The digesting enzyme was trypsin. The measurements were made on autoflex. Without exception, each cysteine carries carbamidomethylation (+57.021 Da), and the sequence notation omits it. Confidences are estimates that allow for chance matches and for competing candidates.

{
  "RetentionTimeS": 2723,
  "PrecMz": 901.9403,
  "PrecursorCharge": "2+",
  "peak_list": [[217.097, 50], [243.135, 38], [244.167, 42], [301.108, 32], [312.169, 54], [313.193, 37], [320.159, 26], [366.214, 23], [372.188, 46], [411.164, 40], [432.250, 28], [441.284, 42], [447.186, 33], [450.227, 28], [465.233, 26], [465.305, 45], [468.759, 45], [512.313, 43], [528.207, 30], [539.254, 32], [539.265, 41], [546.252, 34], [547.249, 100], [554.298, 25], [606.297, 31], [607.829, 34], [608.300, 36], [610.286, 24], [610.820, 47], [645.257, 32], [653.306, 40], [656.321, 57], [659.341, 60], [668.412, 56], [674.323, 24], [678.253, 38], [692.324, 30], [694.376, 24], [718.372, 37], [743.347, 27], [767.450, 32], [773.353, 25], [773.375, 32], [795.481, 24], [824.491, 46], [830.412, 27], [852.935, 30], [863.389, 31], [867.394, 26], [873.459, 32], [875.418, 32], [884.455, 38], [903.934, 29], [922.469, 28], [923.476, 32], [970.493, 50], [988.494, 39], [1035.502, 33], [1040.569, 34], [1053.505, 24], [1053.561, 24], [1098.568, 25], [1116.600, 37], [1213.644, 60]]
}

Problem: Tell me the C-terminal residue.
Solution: Lysine, written K.

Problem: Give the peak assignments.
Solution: 244.167: y2, 411.164: y3, 539.254: y4, 653.306: y5, 922.469: y8, 656.321: y11(2+), 743.347: y13(2+), 441.284: y4-H3PO4, 668.412: y6-H3PO4, 824.491: y8-H3PO4, 1116.600: y10-H3PO4, 1213.644: y11-H3PO4, 694.376: y13-H3PO4(2+), 863.389: b8-H2O, 852.935: parent-H3PO4(2+), 447.186: int PYEG, 546.252: int PYEGV, 659.341: int PYEGVL, 923.476: y8+i

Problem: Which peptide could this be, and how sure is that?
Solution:
* LGFSSPYEGVLNKS(+79.97)PK	confident, 99%

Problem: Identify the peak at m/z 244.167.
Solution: m/z 244.167 is assigned as y2, that is, the last 2 residues (PK), charge 1+.

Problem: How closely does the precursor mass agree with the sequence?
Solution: The m/z calculates to 901.9399, so the error is +0.5 ppm.